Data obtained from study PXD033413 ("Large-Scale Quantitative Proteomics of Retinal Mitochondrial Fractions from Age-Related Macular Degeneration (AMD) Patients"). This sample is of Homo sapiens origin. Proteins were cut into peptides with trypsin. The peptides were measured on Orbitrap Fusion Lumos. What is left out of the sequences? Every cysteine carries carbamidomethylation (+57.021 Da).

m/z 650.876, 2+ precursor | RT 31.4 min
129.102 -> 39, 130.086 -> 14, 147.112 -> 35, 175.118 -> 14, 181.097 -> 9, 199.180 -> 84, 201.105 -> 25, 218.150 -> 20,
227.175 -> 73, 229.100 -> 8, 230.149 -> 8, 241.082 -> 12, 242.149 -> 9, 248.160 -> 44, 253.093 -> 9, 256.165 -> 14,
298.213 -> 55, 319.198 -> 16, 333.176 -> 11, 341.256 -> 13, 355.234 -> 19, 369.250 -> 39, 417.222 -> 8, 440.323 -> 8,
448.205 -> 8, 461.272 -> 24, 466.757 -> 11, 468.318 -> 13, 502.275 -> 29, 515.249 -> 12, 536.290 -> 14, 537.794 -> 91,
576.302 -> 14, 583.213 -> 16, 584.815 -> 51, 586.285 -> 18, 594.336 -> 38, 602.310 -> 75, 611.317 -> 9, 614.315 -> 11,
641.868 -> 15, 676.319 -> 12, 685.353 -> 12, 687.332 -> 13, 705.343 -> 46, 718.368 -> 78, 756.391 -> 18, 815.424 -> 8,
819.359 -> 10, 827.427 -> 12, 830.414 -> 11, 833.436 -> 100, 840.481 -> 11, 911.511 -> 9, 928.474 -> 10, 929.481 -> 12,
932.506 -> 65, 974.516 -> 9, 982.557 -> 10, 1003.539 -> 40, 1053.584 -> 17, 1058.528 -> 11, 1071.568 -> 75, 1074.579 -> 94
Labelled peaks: 147.112 (y1 +K), 248.160 (y2 +T), 319.198 (y3 +A), 461.272 (y5 +AA), 576.302 (y6 +D), 705.343 (y7 +E), 833.436 (y8 +K), 417.222 (y8²⁺), 932.506 (y9 +V), 466.757 (y9²⁺), 1003.539 (y10 +A), 502.275 (y10²⁺), 1074.579 (y11 +A), 537.794 (y11²⁺), 594.336 (y12²⁺ +L), 227.175 (b2 +LL), 298.213 (b3 +A), 369.250 (b4 +A), 468.318 (b5 +V), 840.481 (b8 +KED), 982.557 (b10 +AA), 129.102 (y1-H2O), 130.086 (y1-NH3), 230.149 (y2-H2O), 687.332 (y7-H2O), 815.424 (y8-H2O), 199.180 (a2), 341.256 (a4), 440.323 (a5), 641.868 (p-H2O²⁺), 242.149 (int(AAV)), 256.165 (int(LAA)), 355.234 (int(LAAV))
Suggested sequence: LLAAVKEDAAATK
Reliability: confident, 99%
Other possibilities: none found
Modified residues: none
Formula: C57H101N15O19
Theoretical neutral mass: 1299.7398 Da
Intensity explained: 64%
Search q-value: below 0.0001
Observed mass: 1299.737 Da
Order not fixed by the main ion series: none
Apparently also in the isolation window: MPPGEIKVDDAK, 2+, precursor 650.33. Ions: 218.150 (y2), 229.100 (b2), 333.176 (y3), 448.205 (y4), 974.516 (y9), 1071.568 (y10)